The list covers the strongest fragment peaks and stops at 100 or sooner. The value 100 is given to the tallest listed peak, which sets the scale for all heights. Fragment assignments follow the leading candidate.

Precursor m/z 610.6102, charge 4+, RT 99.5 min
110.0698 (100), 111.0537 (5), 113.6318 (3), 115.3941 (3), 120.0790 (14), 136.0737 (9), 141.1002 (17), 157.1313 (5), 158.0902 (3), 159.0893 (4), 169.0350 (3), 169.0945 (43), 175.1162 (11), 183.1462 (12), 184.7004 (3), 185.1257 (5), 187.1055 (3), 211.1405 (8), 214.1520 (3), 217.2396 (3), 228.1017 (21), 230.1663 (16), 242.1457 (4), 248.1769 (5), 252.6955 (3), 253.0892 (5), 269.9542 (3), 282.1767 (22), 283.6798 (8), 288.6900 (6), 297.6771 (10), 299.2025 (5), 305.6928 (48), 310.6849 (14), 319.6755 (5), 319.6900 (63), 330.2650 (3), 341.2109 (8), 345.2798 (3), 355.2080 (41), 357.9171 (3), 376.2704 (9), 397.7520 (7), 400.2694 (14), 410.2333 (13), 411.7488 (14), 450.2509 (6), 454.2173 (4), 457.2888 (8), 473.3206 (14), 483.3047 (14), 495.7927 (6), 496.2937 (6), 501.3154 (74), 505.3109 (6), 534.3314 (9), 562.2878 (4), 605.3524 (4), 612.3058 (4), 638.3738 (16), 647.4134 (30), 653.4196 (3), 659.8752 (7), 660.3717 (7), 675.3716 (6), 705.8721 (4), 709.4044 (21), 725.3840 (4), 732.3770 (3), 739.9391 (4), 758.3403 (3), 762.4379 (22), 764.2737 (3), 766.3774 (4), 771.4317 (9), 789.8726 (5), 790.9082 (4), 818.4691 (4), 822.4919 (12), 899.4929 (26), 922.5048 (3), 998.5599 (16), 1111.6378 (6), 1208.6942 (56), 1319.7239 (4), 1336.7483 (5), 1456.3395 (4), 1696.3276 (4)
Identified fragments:
imm. H 110.0698
imm. F 120.0790
PA-CO internal 141.1002
AI-CO internal 157.1313
y1-NH3 158.0902
PA internal 169.0945
y1 175.1162
IP-CO internal 183.1462
AI internal 185.1257
IP internal 211.1405
LQ-CO internal 214.1520
tag ion 230.1663
LQ internal 242.1457
HD internal 253.0892
AIP internal 282.1767
b4-H2O++ 310.6849
b4++ 319.6900
b5++ 355.2080
b2 400.2694
PALQ internal 410.2333
b6++ 411.7488
y7++ 450.2509
a3 473.3206
b3-H2O 483.3047
b8++ 495.7927
b8++ iso1 496.2937
b3 501.3154
y4 534.3314
PIVHD internal 562.2878
b4 638.3738
y5 647.4134
y11-H2O++ 659.8752
y11-NH3++ 660.3717
PIVHDL internal 675.3716
b5 709.4044
y6 762.4379
b6 822.4919
y7 899.4929
y8 998.5599
y9 1111.6378
y10 1208.6942
y11-NH3 1319.7239
y11 1336.7483
Leading candidate: [+229.1629]-AVTHAIPALQPIVHDLFVLR
How sure: 0.99
Monoisotopic mass: 2438.4365 Da
Precursor error: -10.1 ppm
Intensity explained: 75%
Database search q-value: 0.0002
From protein: Huntingtin (Htt, P42859)
Protein positions: 1514-1533
Species: Mus musculus
Neutral mass: 2438.412 Da
Order taken from the database: A1-V2, P7-A8, F17-L19

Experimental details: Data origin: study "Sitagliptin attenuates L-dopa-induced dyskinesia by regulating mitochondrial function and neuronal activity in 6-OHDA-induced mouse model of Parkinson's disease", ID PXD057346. The specimen is from Mus musculus. Proteins were subjected to digestion with trypsin. Spectra were acquired by HCD fragmentation; the instrument was Orbitrap Exploris 240.